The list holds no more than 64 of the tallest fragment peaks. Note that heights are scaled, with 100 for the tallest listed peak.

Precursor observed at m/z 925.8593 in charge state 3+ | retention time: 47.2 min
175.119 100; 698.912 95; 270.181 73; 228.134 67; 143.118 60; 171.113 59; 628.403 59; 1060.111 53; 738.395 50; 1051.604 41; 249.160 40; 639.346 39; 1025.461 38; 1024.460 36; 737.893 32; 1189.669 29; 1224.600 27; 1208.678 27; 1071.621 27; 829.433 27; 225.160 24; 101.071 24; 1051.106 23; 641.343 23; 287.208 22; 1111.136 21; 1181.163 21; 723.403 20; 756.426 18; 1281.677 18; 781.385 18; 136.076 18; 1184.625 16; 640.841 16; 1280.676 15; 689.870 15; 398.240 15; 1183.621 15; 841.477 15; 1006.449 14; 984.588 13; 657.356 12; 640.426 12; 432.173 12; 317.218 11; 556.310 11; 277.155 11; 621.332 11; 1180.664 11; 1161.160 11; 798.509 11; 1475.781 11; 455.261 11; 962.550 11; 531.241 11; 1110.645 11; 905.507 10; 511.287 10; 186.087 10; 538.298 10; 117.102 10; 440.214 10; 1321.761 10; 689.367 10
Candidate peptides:
1) GLVQGTTPVLQGLN[+0.9840]GAVFRPEVPLRR (confidence 90%)
Modifications: deamidation on N14; Elemental formula: C124H207N37O35; Share of listed intensity explained: 51%; Bonds covered: 12 of 25; Protein: D-3-phosphoglycerate dehydrogenase (PHGDH, O43175); Protein positions: 436-461; Neutral mass: 2774.556 Da; Order not shown by the fragments: G1-L2, P8-L10, G12-L13, G15-E21, V22-R25
Matched peaks: 175.119 = y1, 640.426 = y5, 698.912 = y12^2, 756.426 = y13^2, 841.477 = y15^2, 905.507 = y16^2, 1060.111 = y19^2, 1161.160 = y21^2, 1189.669 = y22^2, 171.113 = b2, 270.181 = b3, 398.240 = b4, 455.261 = b5, 556.310 = b6, 657.356 = b7, 1051.106 = y19-18^2, 1051.604 = y19-17^2, 1180.664 = y22-18^2, 1181.163 = y22-17^2, 538.298 = b6-18, 639.346 = b7-18, 143.118 = a2, 186.087 = internal QG, 228.134 = internal VQ, 101.071 = immonium Q
Probable second peptide in the scan: TSQDVLHSWAVPTLGLK, charge 2, m/z 926.50; its peaks: 317.218 = y3, 432.173 = b4, 531.241 = b5, 628.403 = y6, 781.385 = b7, 798.509 = y8, 984.588 = y9, 1071.621 = y10, 1208.678 = y11, 1224.600 = b11, 1321.761 = y12

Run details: The sample material stems from Homo sapiens. Sample conditions: clinical group: histologically normal; time: adult; material: monocytes; extract: basic reversed-phase peptide fractionation; method: basic reversed-phase fractionation, LTQ Orbitrap Velos; fraction: 02. Fragmented using HCD.